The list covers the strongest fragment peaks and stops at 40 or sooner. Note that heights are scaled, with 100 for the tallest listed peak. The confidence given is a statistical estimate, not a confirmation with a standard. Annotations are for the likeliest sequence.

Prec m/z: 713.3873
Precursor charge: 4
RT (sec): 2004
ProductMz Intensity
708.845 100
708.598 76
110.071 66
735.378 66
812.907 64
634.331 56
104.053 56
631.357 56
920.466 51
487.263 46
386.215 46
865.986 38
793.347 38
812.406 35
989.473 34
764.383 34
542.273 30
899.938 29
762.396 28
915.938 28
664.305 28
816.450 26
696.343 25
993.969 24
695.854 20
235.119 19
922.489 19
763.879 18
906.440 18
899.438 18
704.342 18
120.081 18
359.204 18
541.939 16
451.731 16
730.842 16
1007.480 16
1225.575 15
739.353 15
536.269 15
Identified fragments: {"120.081": "immonium F", "386.215": "y3", "664.305": "y5", "793.347": "y6", "816.450": "b14++", "865.986": "b15++", "906.440": "y7", "989.473": "y8-H2O", "1007.480": "y8"}
Proposed peptide: LVDFKRNKFDVPATVLTIEYDPNR
Estimated confidence: 90%
Mods: none
Molecular formula: C130H204N34O38
Monoisotopic mass: 2849.5076 Da
Mass error: +4.4 ppm
Share of listed intensity explained: 19%
Bond coverage: 7 of 23
Protein's organism: Akkermansia muciniphila
Neutral mass: 2849.520 Da
Looks chimeric with: RVLFDMTGMSSPHLEQFHTFGAPSR/4 at m/z 712.85, with y3 359.204, y5 487.263, b5 631.357, y6 634.331, y7 735.378, b6 762.396, b8 920.466, b11 1225.575

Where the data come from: Biological source: Akkermansia muciniphila ATCC BAA-835. The sample: strain: MucT (ATCC BAA-835); material: cells; medium: basal medium; treatment: vehicle control; time: 12 h. For digestion, trypsin was used. For these measurements the instrument was Orbitrap Exploris 480 and fragmentation was done by HCD.